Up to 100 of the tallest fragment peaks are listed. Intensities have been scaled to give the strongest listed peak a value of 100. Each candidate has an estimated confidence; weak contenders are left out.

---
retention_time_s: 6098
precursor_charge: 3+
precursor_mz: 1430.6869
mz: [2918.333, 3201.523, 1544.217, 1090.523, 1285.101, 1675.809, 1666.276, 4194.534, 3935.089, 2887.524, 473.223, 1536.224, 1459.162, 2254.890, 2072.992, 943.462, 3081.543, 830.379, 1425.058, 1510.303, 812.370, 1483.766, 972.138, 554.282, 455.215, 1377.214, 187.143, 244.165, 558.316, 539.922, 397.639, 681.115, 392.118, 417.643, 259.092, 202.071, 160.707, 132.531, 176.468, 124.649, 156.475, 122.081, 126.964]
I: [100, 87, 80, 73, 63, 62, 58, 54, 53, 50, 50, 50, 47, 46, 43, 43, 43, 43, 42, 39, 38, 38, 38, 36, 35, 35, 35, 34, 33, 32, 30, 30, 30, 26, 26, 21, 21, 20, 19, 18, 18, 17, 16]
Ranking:
1. TIEEIEDLFLGLGYEIVNGYEVEQDHYNFEM(+15.99)LNLPK - 0.60
Measured neutral mass: 4289.039 Da
Explained peaks:
  187.143 a2
  244.165 y2
  455.215 b4-H2O
  473.223 b4
  812.370 b7-H2O
  830.379 b7
  943.462 b8
  1090.523 b9
  1459.162 y24++
  1544.217 y26++

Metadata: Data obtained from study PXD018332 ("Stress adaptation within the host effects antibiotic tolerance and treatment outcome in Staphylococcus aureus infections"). The biological material was derived from Staphylococcus aureus. Recorded for this sample: extract: insoluble protein fraction, trypsin digest. The digestion used trypsin. Instrument: Q Exactive.